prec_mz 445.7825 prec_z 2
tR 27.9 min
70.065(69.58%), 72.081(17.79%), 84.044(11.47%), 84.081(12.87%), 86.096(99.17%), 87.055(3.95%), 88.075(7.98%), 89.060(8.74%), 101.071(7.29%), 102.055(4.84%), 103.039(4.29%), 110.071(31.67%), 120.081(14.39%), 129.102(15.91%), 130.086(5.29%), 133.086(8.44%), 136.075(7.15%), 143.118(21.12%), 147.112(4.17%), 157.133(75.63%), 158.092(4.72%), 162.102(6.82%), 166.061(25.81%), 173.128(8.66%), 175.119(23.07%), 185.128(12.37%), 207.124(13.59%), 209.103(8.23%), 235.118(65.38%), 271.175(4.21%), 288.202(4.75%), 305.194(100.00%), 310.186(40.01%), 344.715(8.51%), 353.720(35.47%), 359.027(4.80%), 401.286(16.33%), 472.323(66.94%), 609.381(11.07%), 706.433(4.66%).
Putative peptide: HPLALLAR, probability 80%; something else, probability 20%
Neutral mass: 889.550 Da
Marked peaks:
70.07: Imm-P
86.10: Imm-L/I
110.07: Imm-H
157.13: int LA-CO
158.09: y1-NH3
175.12: y1
185.13: int LA
207.12: a2
235.12: b2
472.32: y4

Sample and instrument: Protease for the digest: trypsin. Dissociation method: HCD.